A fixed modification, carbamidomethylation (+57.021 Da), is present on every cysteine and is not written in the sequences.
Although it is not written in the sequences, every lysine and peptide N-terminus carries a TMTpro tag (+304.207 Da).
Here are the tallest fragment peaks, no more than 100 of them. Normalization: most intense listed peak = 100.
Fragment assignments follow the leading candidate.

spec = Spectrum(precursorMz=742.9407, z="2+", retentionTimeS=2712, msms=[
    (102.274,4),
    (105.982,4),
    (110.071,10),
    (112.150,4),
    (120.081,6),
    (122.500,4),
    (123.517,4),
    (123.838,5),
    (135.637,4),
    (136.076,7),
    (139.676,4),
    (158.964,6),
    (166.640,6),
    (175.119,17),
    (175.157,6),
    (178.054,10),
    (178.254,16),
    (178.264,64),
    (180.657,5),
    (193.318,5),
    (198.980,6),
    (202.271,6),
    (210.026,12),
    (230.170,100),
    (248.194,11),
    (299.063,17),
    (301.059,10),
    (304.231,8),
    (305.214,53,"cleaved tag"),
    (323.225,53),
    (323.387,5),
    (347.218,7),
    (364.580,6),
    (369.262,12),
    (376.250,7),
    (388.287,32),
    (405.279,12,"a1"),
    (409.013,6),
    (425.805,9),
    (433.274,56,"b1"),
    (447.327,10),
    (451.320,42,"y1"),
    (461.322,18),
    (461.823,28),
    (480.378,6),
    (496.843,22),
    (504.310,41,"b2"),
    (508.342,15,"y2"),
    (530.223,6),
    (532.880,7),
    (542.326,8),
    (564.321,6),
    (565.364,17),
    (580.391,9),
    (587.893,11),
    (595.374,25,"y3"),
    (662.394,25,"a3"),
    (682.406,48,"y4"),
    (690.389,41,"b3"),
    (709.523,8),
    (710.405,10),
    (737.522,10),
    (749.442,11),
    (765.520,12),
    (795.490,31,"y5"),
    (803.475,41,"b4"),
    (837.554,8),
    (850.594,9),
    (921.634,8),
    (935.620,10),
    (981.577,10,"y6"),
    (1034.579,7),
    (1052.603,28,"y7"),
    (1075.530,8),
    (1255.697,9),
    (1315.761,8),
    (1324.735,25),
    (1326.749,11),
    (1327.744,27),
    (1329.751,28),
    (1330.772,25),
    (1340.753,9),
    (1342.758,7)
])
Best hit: QAWISSGK - 99%
Modified residues: only the fixed ones | Intensity explained: 34% | Bond coverage: 7 of 7 | Protein's organism: Mus musculus | Measured neutral mass: 1483.867 Da | Residues whose order the peaks leave open: none

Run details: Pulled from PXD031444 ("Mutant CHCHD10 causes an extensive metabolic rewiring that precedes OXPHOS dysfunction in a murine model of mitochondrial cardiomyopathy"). The sample derives from Mus musculus. The sample: material: heart. The enzyme used for digestion was trypsin. Mass spectrometer Orbitrap Fusion Lumos, fragmentation HCD.